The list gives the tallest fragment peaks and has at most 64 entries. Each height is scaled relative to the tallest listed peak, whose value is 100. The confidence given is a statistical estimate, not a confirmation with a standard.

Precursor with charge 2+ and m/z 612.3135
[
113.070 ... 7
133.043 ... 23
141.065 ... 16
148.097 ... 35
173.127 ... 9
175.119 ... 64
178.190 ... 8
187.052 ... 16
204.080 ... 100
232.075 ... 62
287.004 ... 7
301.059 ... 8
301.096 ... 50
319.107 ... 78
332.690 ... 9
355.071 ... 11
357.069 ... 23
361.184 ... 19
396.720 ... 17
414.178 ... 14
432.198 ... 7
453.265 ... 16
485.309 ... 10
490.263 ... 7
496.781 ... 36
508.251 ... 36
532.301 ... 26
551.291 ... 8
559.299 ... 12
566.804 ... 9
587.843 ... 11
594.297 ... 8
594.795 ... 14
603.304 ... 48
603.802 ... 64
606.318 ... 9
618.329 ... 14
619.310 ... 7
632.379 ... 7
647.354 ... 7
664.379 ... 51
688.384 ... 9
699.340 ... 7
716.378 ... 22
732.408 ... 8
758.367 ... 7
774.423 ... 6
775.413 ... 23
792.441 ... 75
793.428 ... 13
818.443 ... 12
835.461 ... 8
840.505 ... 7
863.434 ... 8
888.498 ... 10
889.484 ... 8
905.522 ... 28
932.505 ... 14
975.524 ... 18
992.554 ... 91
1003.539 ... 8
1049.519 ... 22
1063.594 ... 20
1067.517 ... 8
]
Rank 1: C(+57.02)ASIQK(+28.03)FGER
Est. probability: 45%
Alternatives: C(+57.02)ASLQK(+28.03)FGER [45%]
Leucine and isoleucine cannot be told apart here.
Measured neutral mass: 1222.612 Da
Labelled peaks (best match):
133.043  a1
175.119  y1
204.080  a2
232.075  b2
301.096  b3-H2O
319.107  b3
332.690  y5²⁺
361.184  y3
396.720  y6²⁺
414.178  b4-H2O
432.198  b4
453.265  y7²⁺
485.309  internal-SIQK(+28.03)
490.263  internal-K(+28.03)FGE
496.781  y8²⁺
508.251  y4
532.301  y9²⁺
603.304  parent-H2O²⁺
603.802  parent-NH3²⁺
647.354  y5-NH3
664.379  y5
688.384  a6
716.378  b6
774.423  y6-H2O
775.413  y6-NH3
792.441  y6
888.498  y7-NH3
905.522  y7
975.524  y8-NH3
992.554  y8
1049.519  b9
1063.594  y9

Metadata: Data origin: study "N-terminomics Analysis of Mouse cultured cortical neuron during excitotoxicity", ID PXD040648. Sample: Mus musculus. Conditions of this sample: strain: C57BL/6; material: primary cortical neurons (embryonic, 7 days in vitro); medium: neurobasal medium with B27; extract: N-terminal peptide enrichment (TAILS); fraction: fraction 1. enzyme=trypsin. Acquisition: HCD on LTQ Orbitrap.